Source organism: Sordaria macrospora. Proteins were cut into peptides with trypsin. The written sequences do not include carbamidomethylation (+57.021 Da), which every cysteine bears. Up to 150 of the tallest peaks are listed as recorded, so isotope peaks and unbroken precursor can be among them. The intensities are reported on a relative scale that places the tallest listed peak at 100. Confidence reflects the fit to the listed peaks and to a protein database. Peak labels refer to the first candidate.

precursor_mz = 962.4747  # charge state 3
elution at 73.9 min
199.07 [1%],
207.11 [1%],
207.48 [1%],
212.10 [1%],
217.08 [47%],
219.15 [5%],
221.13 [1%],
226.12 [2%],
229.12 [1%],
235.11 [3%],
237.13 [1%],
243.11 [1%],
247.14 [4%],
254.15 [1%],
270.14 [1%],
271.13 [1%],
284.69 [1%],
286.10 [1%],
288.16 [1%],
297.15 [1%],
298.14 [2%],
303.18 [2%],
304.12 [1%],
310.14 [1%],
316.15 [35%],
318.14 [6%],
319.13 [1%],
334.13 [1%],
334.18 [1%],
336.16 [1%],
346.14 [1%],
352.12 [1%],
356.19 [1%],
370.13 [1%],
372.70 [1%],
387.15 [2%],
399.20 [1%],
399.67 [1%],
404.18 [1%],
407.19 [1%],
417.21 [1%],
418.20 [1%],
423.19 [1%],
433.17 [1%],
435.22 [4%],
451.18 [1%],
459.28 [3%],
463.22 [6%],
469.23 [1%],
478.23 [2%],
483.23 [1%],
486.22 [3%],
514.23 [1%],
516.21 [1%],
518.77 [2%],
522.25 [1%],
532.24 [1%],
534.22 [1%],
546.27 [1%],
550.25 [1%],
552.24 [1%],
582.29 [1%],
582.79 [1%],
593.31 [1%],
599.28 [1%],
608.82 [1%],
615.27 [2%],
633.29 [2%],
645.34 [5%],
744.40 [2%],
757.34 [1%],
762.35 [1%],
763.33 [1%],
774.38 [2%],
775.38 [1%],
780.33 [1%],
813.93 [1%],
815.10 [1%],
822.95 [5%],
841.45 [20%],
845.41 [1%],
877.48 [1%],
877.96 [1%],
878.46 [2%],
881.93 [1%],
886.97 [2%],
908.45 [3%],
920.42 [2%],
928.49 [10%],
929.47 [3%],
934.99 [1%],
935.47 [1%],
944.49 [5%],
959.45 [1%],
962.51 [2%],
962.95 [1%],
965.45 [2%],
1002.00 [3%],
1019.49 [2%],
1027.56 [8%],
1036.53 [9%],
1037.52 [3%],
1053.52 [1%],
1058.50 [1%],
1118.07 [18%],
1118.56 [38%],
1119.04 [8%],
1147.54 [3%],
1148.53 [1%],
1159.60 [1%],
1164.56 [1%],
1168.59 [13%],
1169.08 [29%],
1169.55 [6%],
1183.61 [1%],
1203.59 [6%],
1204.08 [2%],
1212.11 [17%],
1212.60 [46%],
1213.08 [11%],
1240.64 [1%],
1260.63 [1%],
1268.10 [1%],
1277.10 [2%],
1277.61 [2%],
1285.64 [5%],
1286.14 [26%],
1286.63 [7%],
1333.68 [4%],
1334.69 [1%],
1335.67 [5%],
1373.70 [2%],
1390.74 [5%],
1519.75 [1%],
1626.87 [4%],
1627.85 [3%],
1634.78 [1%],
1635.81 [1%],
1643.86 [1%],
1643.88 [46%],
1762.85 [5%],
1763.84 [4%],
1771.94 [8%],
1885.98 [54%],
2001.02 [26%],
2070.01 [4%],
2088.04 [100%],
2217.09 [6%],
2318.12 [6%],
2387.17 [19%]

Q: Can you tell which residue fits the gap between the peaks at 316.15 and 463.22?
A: Taking the difference yields 147.07, in agreement with phenylalanine (F), residue mass 147.07.

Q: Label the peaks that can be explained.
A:
303.18 y2 +QR
459.28 y3 +R
645.34 y5 +GE
774.38 y6 +E
469.23 y7++ +Y
1036.53 y8 +V
518.77 y8++
1164.56 y9 +Q
582.79 y9++
1390.74 y11 +LI
1643.88 y14 +PGV
1771.94 y15 +Q
1885.98 y16 +N
2001.02 y17 +D
2088.04 y18 +S
1118.07 y19++ +F
1168.59 y20++ +T
1212.11 y21++ +S
1285.64 y22++ +F
217.08 b2 +SE
316.15 b3 +V
463.22 b4 +F
550.25 b5 +S
920.42 y7-NH3
1019.49 y8-NH3
1147.54 y9-NH3
1260.63 y10-NH3
1373.70 y11-NH3
1626.87 y14-NH3
813.93 y14-NH3++
877.48 y15-H2O++
877.96 y15-NH3++
934.99 y16-NH3++
2070.01 y18-H2O
2217.09 y19-H2O
2318.12 y20-H2O
1159.60 y20-H2O++
1203.59 y21-NH3++
1277.10 y22-NH3++
199.07 b2-H2O
298.14 b3-H2O
532.24 b5-H2O
633.29 b6-H2O
288.16 a3
435.22 a4
207.11 internal FS-CO
219.15 internal VF-CO
226.12 internal QP
229.12 internal EV
235.11 internal FS
243.11 internal NQ
247.14 internal VF
254.15 internal PGV
318.14 internal FST-H2O
334.18 internal VFS
336.16 internal FST
423.19 internal STFS
451.18 internal TFSD

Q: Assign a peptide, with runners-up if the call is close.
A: SEVFSTFSDNQPGVLIQVYEGERQR - 99%

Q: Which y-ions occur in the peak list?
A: y2, y3, y5, y6, y7, y8, y9, y11, y14, y15, y16, y17, y18, y19, y20, y21 and y22.

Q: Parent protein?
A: Heat shock protein 70 (SMACR_08900, A0A8S8ZGZ7), residues 424 to 448.

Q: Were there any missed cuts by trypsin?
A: 1 altogether: after R23.